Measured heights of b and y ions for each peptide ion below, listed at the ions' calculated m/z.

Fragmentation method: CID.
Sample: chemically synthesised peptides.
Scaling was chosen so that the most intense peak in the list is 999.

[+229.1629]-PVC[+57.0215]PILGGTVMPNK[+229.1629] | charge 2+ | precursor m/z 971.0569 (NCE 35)
376.276 470 y1
426.291 206 b2
490.319 88 y2
573.331 29 y9²⁺
586.322 411 b3
587.371 999 y3
678.400 29 y11²⁺
683.375 59 b4
718.412 382 y4
758.415 59 y12²⁺
796.459 382 b5
807.949 29 y13²⁺
817.480 176 y5
909.543 558 b6
918.528 323 y6
975.549 29 y7
1023.586 88 b8
1032.571 500 y8
1124.634 206 b9
1145.655 264 y9
1223.702 294 b10
1258.739 29 y10
1354.742 470 b11
1355.792 705 y11
1451.795 29 b12
1515.823 176 y12
1565.838 147 b13

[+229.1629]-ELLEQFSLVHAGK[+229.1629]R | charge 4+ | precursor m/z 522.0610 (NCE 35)
175.119 20 y1
266.692 10 y2²⁺
295.203 20 y3²⁺
299.526 20 y6³⁺
330.721 60 y4²⁺
337.220 30 y7³⁺
359.213 30 b1
366.231 170 y8³⁺
399.251 200 y5²⁺
415.254 280 y9³⁺
448.785 529 y6²⁺
457.940 150 y10³⁺
472.297 320 b2
500.954 250 y11³⁺
505.327 250 y7²⁺
548.843 999 y8²⁺
585.381 609 b3
589.398 10 y3
622.377 879 y9²⁺
637.708 40 b13³⁺
686.407 500 y10²⁺
713.401 40 b10²⁺
714.424 320 b4
748.919 10 b11²⁺
750.928 80 y11²⁺
842.482 350 b5
989.551 20 b6

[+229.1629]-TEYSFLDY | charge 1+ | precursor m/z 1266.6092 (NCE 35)
460.260 70 b2
623.324 80 b3
710.356 120 b4
857.424 250 b5
970.508 270 b6
1085.535 999 b7

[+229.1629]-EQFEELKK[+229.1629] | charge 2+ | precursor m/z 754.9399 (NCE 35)
359.213 639 b1
376.276 410 y1
487.271 20 b2
567.306 20 b7²⁺
617.455 999 y3
634.340 40 b3
763.382 390 b4
875.540 340 y5
892.425 699 b5
1133.604 320 b7
1150.667 659 y7

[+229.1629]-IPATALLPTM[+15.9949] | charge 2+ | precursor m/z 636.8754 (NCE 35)
267.101 30 y2
343.254 20 b1
364.154 769 y3
477.238 90 y4
590.322 10 y5
683.429 20 b5
796.513 110 b6
909.597 999 b7
930.496 30 y9
1107.698 10 b9

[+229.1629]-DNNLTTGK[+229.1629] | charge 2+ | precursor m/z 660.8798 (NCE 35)
318.200 18 y4²⁺
345.197 654 b1
374.742 54 y5²⁺
376.276 854 y1
431.763 182 y6²⁺
433.297 545 y2
459.240 291 b2
488.785 145 y7²⁺
534.345 654 y3
573.283 726 b3
635.393 999 y4
686.367 527 b4
748.477 345 y5
787.415 436 b5
862.520 309 y6
888.462 291 b6
945.484 436 b7
976.562 708 y7

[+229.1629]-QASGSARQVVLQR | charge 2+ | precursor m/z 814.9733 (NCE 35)
358.229 230 b1
416.262 77 y3
429.266 154 b2
444.248 26 b7²⁺
508.278 51 b8²⁺
515.330 77 y4
516.298 102 b3
557.812 128 b9²⁺
573.319 51 b4
600.844 26 y11²⁺
607.346 256 b10²⁺
614.398 77 y5
636.363 102 y12²⁺
660.351 102 b5
663.888 230 b11²⁺
727.917 999 b12²⁺
731.389 51 b6
742.457 154 y6
887.490 128 b7
969.595 26 y8
1015.548 51 b8
1114.617 77 b9
1200.681 26 y11
1213.685 154 b10
1271.718 26 y12
1326.769 128 b11
1454.828 410 b12

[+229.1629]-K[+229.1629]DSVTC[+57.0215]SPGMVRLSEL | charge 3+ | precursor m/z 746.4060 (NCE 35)
294.218 20 b1²⁺
351.731 509 b2²⁺
358.719 20 y6²⁺
395.247 130 b3²⁺
444.781 100 b4²⁺
495.305 110 b5²⁺
501.276 70 y9²⁺
544.792 50 y10²⁺
575.321 170 b6²⁺
587.428 70 b1
617.362 60 y5
618.837 240 b7²⁺
624.807 60 y11²⁺
667.363 100 b8²⁺
675.331 20 y12²⁺
695.874 200 b9²⁺
702.455 679 b2
716.430 150 y6
724.865 999 y13²⁺
761.394 140 b10²⁺
789.487 70 b3
810.928 60 b11²⁺
847.471 40 y7
888.555 100 b4
904.492 100 y8
945.521 30 b13²⁺
989.037 40 b14²⁺
989.603 60 b5
1001.545 509 y9
1053.558 40 b15²⁺
1088.577 170 y10
1149.634 10 b6
1236.666 40 b7
1248.608 90 y11
1333.719 20 b8
1349.655 90 y12
1448.724 20 y13
1535.756 90 y14

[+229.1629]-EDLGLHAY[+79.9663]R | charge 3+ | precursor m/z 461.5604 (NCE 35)
175.119 50 y1
209.578 20 y2²⁺
313.626 679 y4²⁺
359.213 40 b1
370.168 100 y5²⁺
398.679 130 y6²⁺
418.149 170 y2
447.748 280 b6²⁺
455.221 969 y7²⁺
474.240 999 b2
483.266 20 b7²⁺
489.186 519 y3
512.734 10 y8²⁺
587.324 30 b3
604.781 40 b8²⁺
626.245 210 y4
644.345 220 b4
739.329 10 y5
757.429 380 b5

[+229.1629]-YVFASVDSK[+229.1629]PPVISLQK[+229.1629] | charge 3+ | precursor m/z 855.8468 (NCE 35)
376.276 60 y1
393.234 110 b1
492.302 130 b2
504.334 60 y2
555.858 220 y8²⁺
617.418 60 y3
639.370 110 b3
704.450 190 y4
710.407 120 b4
728.416 759 b9²⁺
734.487 60 y9²⁺
776.942 130 b10²⁺
778.003 999 y10²⁺
797.440 80 b5
817.534 180 y5
825.469 30 b11²⁺
835.516 110 y11²⁺
875.003 150 b12²⁺
885.050 40 y12²⁺
896.508 40 b6
916.603 30 y6
928.567 100 y13²⁺
931.545 140 b13²⁺
964.085 160 y14²⁺
975.061 50 b14²⁺
1011.535 500 b7
1013.656 130 y7
1031.603 20 b15²⁺
1037.619 210 y15²⁺
1087.153 170 y16²⁺
1095.632 50 b16²⁺
1098.567 40 b8
1110.708 689 y8
1455.825 90 b9
1554.998 10 y10